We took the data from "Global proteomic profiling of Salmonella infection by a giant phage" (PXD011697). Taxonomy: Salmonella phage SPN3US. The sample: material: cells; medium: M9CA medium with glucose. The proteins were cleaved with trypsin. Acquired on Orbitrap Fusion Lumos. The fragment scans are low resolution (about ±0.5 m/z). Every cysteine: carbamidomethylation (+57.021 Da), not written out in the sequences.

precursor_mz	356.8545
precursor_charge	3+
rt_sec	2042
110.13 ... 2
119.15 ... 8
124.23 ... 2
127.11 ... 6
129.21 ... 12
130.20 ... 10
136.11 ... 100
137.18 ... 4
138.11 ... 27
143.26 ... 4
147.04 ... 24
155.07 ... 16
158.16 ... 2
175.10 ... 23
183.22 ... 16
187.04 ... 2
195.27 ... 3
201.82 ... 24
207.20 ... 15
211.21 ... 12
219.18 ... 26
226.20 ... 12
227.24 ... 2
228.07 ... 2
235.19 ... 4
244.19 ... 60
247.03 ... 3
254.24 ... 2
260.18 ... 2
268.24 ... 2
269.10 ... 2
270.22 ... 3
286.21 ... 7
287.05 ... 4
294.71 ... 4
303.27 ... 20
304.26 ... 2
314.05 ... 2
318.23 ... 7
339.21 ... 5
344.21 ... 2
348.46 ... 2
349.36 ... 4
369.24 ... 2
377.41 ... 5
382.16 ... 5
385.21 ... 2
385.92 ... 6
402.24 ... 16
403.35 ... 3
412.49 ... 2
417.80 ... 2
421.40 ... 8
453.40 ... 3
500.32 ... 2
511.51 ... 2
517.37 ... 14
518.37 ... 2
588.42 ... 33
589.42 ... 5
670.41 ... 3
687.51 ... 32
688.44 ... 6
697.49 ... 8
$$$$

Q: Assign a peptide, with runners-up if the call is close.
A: YAM(ox)VADVKR (0.99)

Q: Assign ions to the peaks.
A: y1 = 175.10, y2 = 303.27, y3 = 402.24, y3 2+ = 201.82, y4 = 517.37, y5 = 588.42, y5 2+ = 294.71, y6 = 687.51, y7 2+ = 417.80, y8 2+ = 453.40, b2 = 235.19, b3 = 382.16, a2 = 207.20, imm. Y = 136.11, y3 iso1 = 403.35, y4 iso1 = 518.37, y5 iso1 = 589.42, y6 iso1 = 688.44